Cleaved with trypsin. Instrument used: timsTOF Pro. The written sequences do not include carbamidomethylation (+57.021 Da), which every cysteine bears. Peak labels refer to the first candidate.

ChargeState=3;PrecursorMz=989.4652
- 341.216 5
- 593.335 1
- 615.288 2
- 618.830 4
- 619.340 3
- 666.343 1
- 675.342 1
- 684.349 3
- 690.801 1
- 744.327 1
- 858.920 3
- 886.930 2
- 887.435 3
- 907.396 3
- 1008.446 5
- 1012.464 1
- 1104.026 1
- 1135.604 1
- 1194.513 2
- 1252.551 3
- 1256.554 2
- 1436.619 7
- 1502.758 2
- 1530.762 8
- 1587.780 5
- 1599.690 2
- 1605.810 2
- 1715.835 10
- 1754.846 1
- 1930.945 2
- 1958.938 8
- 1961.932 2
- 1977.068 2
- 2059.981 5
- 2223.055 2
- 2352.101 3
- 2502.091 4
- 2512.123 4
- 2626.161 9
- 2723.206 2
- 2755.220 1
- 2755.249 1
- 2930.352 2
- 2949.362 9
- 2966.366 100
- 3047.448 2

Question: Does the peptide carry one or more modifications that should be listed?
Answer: Nope.

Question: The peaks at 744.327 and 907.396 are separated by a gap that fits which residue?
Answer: The two peaks differ by 163.069; this matches tyrosine (Y), residue mass 163.063.

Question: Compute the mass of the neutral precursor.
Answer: 2965.374 Da; that is (m/z − 1.00728) times 3.

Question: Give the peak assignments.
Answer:
mz,ion
341.22,y3+
593.34,b5+
615.29,y5+
618.83,b12++
675.34,b13-H2O++
684.35,b13++
744.33,y6+
886.93,b17++
887.44,b17++ M+1
907.40,y7+
1008.45,y8+
1135.60,b11+
1194.51,y9+
1256.55,b22++
1436.62,y12+
1502.76,a14+
1530.76,b14+
1587.78,b15+
1599.69,y13+
1715.84,b16+
1754.85,b17-H2O+
1930.95,a18+
1958.94,b18+
2059.98,b19+
2223.06,b20+
2352.10,b21+
2512.12,b22+
2626.16,b23+
2723.21,b24+
2966.37,parent+

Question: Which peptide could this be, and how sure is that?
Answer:
1. IVHDKPVTGSTTMYGQGWTYECNPPK [0.99]

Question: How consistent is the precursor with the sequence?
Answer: The calculated m/z is 989.4652, so the error is 0.0 ppm.

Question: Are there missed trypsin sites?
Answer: There are none.